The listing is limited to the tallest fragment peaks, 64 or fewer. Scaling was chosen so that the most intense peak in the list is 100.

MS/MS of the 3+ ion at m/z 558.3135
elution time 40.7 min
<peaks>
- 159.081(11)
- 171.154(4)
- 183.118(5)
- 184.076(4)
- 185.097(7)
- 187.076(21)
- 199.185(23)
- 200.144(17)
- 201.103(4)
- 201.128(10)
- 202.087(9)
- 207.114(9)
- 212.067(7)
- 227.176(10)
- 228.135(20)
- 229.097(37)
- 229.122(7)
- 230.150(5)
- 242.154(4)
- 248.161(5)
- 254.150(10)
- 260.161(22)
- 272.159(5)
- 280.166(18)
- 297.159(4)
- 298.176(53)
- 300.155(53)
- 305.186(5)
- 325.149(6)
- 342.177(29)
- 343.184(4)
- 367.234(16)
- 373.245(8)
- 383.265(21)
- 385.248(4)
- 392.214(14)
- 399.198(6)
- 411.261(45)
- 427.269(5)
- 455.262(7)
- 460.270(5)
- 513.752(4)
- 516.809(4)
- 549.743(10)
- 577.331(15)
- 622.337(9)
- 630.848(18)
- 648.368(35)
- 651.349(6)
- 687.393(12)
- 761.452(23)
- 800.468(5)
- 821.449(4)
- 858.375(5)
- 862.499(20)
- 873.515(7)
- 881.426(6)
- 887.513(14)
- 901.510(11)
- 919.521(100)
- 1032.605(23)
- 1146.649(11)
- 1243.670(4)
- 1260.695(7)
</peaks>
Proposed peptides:
#1 ADLINNLGTIAK[Carbamidomethyl]SGTK | high, 90%
Modified residues: carbamidomethylation on K12
Chemical formula: C71H125N21O25
Calculated mass: 1671.9155 Da
Error: +1.9 ppm
Stretches of unproven order: A1-L3, T15-K16
Peaks accounted for: {"int(LI)": 227.176, "int(IN)": 228.135, "y2-H2O": 230.150, "y2": 248.161, "a3": 272.159, "y5-H2O^2": 280.166, "b3": 300.155, "y3": 305.186, "int(INN)": 342.177, "int(LGTI)": 385.248, "y4": 392.214, "int(NNLG)": 399.198, "int(LINN)": 455.262, "y10^2": 516.809, "y5": 577.331, "y12-NH3^2": 622.337, "y12^2": 630.848, "y6": 648.368, "y13^2": 687.393, "y7": 761.452, "y8": 862.499, "y9-H2O": 901.510, "y9": 919.521, "y10": 1032.605, "y11": 1146.649, "y12-NH3": 1243.670, "y12": 1260.695}

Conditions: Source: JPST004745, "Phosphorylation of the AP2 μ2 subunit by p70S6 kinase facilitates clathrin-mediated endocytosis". This sample is of Rattus rattus origin. The study asks whether p70S6 kinase phosphorylates the μ2 subunit (Ap2m1) of the endocytic adaptor complex AP2. Experimental condition: treatment: p70S6 kinase inhibitor. Peptides were produced with trypsin as the protease. Fragment spectra were generated by HCD and measured on LTQ Orbitrap Elite.